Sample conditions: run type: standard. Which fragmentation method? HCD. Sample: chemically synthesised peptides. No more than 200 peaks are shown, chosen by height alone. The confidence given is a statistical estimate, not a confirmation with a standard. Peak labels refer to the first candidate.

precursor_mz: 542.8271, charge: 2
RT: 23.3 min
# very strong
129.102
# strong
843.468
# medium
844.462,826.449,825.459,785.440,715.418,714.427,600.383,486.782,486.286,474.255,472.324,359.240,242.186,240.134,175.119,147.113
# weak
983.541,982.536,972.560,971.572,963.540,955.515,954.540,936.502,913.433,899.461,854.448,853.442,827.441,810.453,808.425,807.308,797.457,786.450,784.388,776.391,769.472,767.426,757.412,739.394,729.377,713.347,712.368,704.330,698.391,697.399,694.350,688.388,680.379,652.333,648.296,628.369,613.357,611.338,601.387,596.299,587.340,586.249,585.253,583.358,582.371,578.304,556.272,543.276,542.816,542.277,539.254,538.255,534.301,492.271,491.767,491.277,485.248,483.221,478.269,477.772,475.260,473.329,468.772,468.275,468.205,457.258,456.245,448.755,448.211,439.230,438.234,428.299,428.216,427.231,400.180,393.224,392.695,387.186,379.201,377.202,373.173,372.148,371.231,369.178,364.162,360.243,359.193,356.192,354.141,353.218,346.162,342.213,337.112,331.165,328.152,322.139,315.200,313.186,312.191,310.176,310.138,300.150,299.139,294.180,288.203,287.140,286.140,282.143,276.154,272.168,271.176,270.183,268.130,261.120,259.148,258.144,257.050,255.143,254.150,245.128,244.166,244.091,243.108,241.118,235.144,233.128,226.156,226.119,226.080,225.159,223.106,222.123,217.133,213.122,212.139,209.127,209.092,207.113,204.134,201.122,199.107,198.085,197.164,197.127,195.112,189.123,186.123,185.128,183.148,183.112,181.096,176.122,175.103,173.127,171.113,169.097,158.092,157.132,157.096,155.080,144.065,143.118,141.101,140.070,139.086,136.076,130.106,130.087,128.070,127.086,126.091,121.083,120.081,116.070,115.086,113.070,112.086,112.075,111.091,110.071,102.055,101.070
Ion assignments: 175.119 = y_1; 288.203 = y_2; 359.240 = y_3; 472.324 = y_4; 600.383 = y_5; 714.427 = y_6; 843.468 = y_7; 971.572 = y_8; 486.286 = y_8++; 242.186 = b_2; 371.231 = b_3; 797.457 = b_7; 158.092 = y_1-NH3; 271.176 = y_2-NH3; 342.213 = y_3-NH3; 583.358 = y_5-NH3; 697.399 = y_6-NH3; 825.459 = y_7-H2O; 826.449 = y_7-NH3; 954.540 = y_8-NH3; 477.772 = y_8-NH3++; 225.159 = b_2-NH3; 353.218 = b_3-H2O; 596.299 = b_5-NH3; 313.186 = int QIA; 356.192 = int NQI; 427.231 = int NQIA; 101.070 = immonium Q; 102.055 = immonium E; 112.086 = immonium R-NH3; 176.122 = y_1 M+1; 360.243 = y_3 M+1; 473.329 = y_4 M+1; 478.269 = y_8-NH3++ M+1; 601.387 = y_5 M+1
Matches: {"LKENQIAIR": "confident, 99%"}
Modified residues: none; Monoisotopic mass: 1083.6400 Da; Intensity explained: 33%; Backbone bonds with an ion: 8 of 8; Order taken from the database: none